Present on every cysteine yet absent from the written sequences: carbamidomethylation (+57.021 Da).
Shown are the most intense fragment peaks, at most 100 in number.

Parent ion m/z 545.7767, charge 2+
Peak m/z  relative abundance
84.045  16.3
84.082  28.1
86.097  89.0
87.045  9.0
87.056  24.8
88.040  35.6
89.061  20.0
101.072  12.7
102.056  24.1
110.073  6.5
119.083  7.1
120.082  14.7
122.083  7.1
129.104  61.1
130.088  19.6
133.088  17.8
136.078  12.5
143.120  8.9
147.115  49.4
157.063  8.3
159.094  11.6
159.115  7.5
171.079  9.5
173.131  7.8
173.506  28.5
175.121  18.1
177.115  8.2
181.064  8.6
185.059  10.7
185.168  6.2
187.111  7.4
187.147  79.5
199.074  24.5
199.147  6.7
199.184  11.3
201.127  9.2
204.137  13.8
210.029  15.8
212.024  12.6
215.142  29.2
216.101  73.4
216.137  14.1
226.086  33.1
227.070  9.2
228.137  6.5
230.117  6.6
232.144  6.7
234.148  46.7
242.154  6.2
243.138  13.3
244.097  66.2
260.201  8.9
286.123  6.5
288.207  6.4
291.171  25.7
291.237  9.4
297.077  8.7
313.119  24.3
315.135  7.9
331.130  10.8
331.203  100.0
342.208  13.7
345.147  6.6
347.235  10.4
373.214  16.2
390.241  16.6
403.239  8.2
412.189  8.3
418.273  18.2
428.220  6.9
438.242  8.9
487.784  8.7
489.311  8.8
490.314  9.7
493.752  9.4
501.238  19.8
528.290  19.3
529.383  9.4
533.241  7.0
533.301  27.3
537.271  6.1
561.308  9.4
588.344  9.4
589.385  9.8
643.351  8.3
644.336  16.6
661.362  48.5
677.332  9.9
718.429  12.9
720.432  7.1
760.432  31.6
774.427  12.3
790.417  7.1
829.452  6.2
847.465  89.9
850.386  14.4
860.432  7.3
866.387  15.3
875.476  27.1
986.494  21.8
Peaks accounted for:
* 847.47 = y8
* 86.10 = imm(L/I)
* 216.10 = a2
* 244.10 = b2
* 129.10 = y1-H2O
* 147.12 = y1
* 661.36 = y6
* 234.15 = y2
* 88.04 = imm(D)
* 226.09 = b2-H2O
* 760.43 = y7
* 84.08 = imm(K-NH3)
* 533.30 = y5
* 87.06 = a1
* 313.12 = b3-H2O
* 102.06 = imm(E)
* 130.09 = y1-NH3
* 418.27 = y4
* 644.34 = y6-NH3
* 84.05 = imm(E-H2O)
* 216.14 = y2-H2O
* 101.07 = imm(Q)
* 331.13 = b3
* 347.24 = y3
* 227.07 = b2-NH3
* 643.35 = y6-H2O
* 412.19 = b4-H2O
* 315.14 = internal QDA
* 428.22 = internal QDAI
* 829.45 = y8-H2O
* 537.27 = precursor-NH3^2+
First choice: NESVQDAISK
P(correct): 99%
PTMs: none
Monoisotopic mass: 1089.5302 Da
Precursor error: +7.9 ppm
From protein: Serine/arginine (SR)-type shuttling mRNA binding protein GBP2 (GBP2, P25555)
Species: Saccharomyces cerevisiae
Observed mass: 1089.539 Da
Order taken from the database: N1-E2

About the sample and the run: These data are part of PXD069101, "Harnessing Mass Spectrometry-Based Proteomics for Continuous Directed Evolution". Source organism: Saccharomyces cerevisiae. Experimental condition: method: nano C18 LC, Orbitrap Fusion DDA, label-free. Proteins were digested with trypsin. Peptide fragmentation: HCD.